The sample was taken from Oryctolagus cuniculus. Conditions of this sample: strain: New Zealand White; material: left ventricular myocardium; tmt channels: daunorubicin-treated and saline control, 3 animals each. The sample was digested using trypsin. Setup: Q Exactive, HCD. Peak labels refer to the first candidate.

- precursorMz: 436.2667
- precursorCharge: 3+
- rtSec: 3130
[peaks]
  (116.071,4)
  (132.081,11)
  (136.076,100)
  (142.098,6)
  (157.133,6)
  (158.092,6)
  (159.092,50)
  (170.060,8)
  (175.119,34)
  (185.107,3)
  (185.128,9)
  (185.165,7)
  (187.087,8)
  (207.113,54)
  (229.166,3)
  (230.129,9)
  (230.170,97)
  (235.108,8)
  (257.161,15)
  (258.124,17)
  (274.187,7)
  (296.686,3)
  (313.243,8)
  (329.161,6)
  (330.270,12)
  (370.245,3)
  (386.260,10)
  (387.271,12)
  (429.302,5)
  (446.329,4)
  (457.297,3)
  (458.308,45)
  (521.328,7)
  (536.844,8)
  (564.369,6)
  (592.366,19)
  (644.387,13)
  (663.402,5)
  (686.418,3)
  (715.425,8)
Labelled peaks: {"immonium Y": 136.08, "internal-AL-CO": 157.13, "y1-NH3": 158.09, "immonium W": 159.09, "y1": 175.12, "internal-AL": 185.13, "a2": 207.11, "internal-AW-CO": 230.13, "whole tag": 230.17, "b2": 235.11, "y2-NH3": 257.16, "internal-AW": 258.12, "y2": 274.19, "b3²⁺": 296.69, "internal-AWA": 329.16, "y3-NH3": 370.25, "y3": 387.27, "internal-K(tmt)A": 429.30, "y4": 458.31, "internal-YK(tmt)": 521.33, "y7²⁺": 536.84, "a3": 564.37, "b3": 592.37, "y5": 644.39, "b4": 663.40, "internal-K(tmt)AWA": 686.42, "y6": 715.43}
Sequence: AYK(tmt)AWALVR
Confidence: firm
Close rivals: none found
Calculated monoisotopic mass: 1305.7760 Da; Intensity explained: 87%; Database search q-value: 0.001; Source protein: Albumin (ALB, P49065); Protein positions: 234-242; Organism: Oryctolagus cuniculus